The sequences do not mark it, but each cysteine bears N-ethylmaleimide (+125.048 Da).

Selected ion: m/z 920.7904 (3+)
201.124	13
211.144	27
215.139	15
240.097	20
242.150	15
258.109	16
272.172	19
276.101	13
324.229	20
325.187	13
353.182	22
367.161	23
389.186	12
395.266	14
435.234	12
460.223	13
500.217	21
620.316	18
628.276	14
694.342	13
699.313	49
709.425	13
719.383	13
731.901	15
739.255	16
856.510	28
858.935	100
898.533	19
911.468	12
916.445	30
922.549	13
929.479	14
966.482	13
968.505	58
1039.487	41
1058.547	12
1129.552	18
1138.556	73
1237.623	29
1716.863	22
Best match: EQLM(+15.99)QALVDPGPDLVVCDEGHLLK [highly likely]
PTMs: oxidation on M4 | Calculated mass: 2759.3510 Da | Explained intensity: 59% | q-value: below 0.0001 | From protein: Transcriptional regulator ATRX homolog (XNP, Q9GQN5) | Protein positions: 598-621 | Organism: Drosophila melanogaster | Precursor neutral mass: 2759.349 Da | Residues the ladder does not order: E1-Q2, L3-V8, P10-L14, C17-K24
Fragment matches: y8 (1039.487) | y9 (1138.556) | y10 (1237.623) | y15 (1716.863) | y15^2 (858.935) | y16^2 (916.445) | b2 (258.109) | b8 (929.479) | b2-H2O (240.097) | b3-H2O (353.182) | b4-H2O (500.217) | b5-H2O (628.276) | b6-H2O (699.313) | b8-H2O (911.468) | int(QL) (242.150) | int(M(+15.99)Q) (276.101) | int(DPGP) (367.161) | int(QLM(+15.99)) (389.186) | int(LM(+15.99)QA) (460.223)

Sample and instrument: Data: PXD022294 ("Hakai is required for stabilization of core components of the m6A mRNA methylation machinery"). In terms of species, the sample is from Drosophila melanogaster. Experimental condition: strain: S2R+; material: cells; genotype: control knockdown (lacZ dsRNA). enzyme=trypsin. MS2 spectra: HCD, acquired on Q Exactive Plus.